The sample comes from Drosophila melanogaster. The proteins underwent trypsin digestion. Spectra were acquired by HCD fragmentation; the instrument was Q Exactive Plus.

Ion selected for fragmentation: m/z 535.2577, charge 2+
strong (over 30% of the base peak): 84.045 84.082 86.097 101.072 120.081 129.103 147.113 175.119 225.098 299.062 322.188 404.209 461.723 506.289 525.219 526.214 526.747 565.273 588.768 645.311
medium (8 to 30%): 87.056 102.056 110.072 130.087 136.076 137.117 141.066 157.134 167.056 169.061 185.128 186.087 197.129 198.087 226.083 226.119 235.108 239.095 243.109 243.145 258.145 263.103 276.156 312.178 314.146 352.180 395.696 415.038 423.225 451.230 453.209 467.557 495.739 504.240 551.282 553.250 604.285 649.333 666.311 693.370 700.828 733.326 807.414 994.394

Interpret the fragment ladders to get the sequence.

Precursor: m/z 535.2577; charge: 2+; neutral mass: 1068.501 Da.

y series (read from the C-terminus; start 19.018, water plus a proton):
y1 175.119: +156.101 = R
y2 322.188: +147.069 = F
y3 451.230: +129.042 = E
y4 565.273: +114.043 = N
y5 693.370: +128.097 = K
y6 807.414: +114.044 = N
Difference between MH+ and the last y ion: 262.09 = a gap consistent with D + F, or M + M

Together the steps give [262.09 Da]NKNEFR, with each open stretch written as its mass.

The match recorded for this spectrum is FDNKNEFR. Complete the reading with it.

FD accounts for the 262.09 gap (calc. 262.095).
Total: 1068.499 Da calculated, 1068.501 Da from the precursor.

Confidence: 0.99
What each peak is: 175.119 y1, 322.188 y2, 451.230 y3, 565.273 y4, 693.370 y5, 807.414 y6, 404.209 y6^2+, 461.723 y7^2+, 263.103 b2, 395.696 y6-NH3^2+, 453.209 y7-NH3^2+, 235.108 a2, 526.747 precursor-NH3^2+, 84.045 imm(E-H2O), 84.082 imm(K-NH3), 87.056 imm(N), 102.056 imm(E), 120.081 imm(F)